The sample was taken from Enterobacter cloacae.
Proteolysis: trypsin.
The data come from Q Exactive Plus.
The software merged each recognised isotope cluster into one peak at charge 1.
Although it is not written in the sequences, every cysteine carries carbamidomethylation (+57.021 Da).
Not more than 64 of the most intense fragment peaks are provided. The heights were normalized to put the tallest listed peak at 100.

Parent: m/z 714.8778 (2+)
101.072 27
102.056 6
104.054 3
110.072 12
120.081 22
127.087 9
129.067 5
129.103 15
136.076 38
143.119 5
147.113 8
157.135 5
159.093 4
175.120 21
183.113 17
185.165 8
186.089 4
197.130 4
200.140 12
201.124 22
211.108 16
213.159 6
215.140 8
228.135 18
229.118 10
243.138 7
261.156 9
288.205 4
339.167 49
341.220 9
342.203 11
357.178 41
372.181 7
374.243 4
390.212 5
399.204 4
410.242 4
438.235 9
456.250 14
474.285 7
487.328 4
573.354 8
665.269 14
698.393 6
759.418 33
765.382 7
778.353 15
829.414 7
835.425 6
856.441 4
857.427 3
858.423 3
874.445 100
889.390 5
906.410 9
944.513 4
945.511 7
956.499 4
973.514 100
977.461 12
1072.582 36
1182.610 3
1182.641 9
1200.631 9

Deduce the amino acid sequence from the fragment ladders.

The precursor appears at m/z 714.8778 with charge 2+; its neutral mass is 1427.741 Da.

In the y series, reading runs from the C-terminus and begins at water plus a proton (19.018):
y1 175.120: +156.102 = R
y2 288.205: +113.085 = L/I
y3 474.285: +186.080 = W
y4 573.354: +99.069 = V
y? 759.418: +186.064 = tentatively W, or A + D, or E + G, order unknown
y? 874.445: +115.027 = possibly D
y? 973.514: +99.069 = V
y? 1072.582: +99.068 = V
y? 1200.631: +128.049 = Q
What is left from the last y ion to MH+: 228.12 = tentatively D + L/I, or E + V, order unknown

The b-ion series, read from the N-terminus, with a start of 1.007 (one proton):
b2 229.118: +228.111 = tentatively D + L/I, or E + V, or M + P, order unknown
b3 357.178: +128.060 = Q
b4 456.250: +99.072 = V

Combined: (228.111 Da)QVV(115.027 Da)(186.064 Da)VWLR. These steps give only the mass of each gap. Mass does not tell L from I, so L stands for either.

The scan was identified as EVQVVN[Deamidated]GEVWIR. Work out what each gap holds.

EV accounts for the 228.111 gap (calc. 228.111).
N[Deamidated] accounts for the 115.027 gap (calc. 115.027).
GE accounts for the 186.064 gap (calc. 186.064).
Peptide mass: 1427.741 Da (calculated).

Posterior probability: 99%
Fragment matches:
imm(Q)	101.072
a1	102.056
imm(W)	159.093
y1	175.120
int VQ-CO	200.140
a2	201.124
b2-H2O	211.108
int VQ	228.135
b2	229.118
y2	288.205
b3-H2O	339.167
b3	357.178
b4-H2O	438.235
b4	456.250
y3	474.285
y4	573.354
y6	759.418
y7-H2O	856.441
y7-NH3	857.427
y7-NH3 13C	858.423
y7	874.445
y8-NH3	956.499
y8	973.514
y9	1072.582
y10-H2O	1182.641
y10	1200.631